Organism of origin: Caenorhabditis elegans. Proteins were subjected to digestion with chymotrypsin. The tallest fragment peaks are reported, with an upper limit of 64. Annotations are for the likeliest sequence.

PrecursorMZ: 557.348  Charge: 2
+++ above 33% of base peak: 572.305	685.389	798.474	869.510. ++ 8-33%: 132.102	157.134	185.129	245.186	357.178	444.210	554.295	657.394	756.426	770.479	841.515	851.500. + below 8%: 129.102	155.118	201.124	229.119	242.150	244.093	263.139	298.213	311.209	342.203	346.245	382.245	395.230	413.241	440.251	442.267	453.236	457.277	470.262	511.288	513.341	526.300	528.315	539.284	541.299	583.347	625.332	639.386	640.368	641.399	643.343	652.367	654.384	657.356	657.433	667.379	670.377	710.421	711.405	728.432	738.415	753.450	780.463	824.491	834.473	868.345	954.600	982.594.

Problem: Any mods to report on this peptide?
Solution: No, none.

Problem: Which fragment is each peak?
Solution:
y1: 132.10
y2: 245.19
b4: 457.28
b5: 572.31
b6: 685.39
b7: 798.47
b8: 869.51
b9: 982.59
y3-H2O: 298.21
b3-H2O: 311.21
b4-NH3: 440.25
b5-H2O: 554.30
b6-H2O: 667.38
b7-H2O: 780.46
b8-H2O: 851.50
a6: 657.39
a7: 770.48
a8: 841.52
a9: 954.60
internal IA-CO: 157.13
internal IA: 185.13
internal SL: 201.12
internal DI: 229.12
internal LQ: 242.15
internal QD: 244.09
internal DII: 342.20
internal LQD: 357.18
internal DIIA: 413.24
internal SLQD: 444.21
internal LQDI: 470.26

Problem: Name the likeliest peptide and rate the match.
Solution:
  KSLQDIIAIL [firm]

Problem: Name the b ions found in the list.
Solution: b4, b5, b6, b7, b8 and b9.